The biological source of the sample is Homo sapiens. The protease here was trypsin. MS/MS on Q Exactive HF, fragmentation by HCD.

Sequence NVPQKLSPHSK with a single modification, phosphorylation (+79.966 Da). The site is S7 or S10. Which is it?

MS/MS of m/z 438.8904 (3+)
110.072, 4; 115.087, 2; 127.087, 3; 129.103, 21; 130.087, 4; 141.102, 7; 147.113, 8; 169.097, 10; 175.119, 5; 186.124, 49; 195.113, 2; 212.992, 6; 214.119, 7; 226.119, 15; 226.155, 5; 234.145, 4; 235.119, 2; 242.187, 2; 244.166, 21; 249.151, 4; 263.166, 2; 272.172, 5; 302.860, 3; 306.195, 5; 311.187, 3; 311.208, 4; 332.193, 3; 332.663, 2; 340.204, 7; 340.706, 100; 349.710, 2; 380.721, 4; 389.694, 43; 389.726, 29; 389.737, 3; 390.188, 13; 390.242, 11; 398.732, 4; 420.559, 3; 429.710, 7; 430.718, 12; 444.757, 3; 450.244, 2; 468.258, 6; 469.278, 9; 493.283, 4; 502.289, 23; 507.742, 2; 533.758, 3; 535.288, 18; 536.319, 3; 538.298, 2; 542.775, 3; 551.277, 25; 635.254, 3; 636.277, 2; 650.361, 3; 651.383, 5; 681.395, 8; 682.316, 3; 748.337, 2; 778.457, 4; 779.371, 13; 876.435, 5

The residue carrying it is S7: NVPQKLS[Phospho]PHSK. What is seen for y2 at 234.145 and y4 at 468.258 fits S7 and does not fit S10.

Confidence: very high
Matched peaks:
340.706,b6^2
186.124,a2
551.277,y9^2
502.289,y9-H3PO4^2
129.103,y1-H2O
226.119,y4-NH3^2
147.113,y1
214.119,b2
468.258,y4
876.435,y7
778.457,y7-H3PO4
110.072,H immonium
234.145,y2
130.087,y1-NH3
650.361,y6-H3PO4
635.254,y5
332.193,b6-NH3^2
748.337,y6
450.244,y4-H2O
235.119,int. PH
242.187,int. KL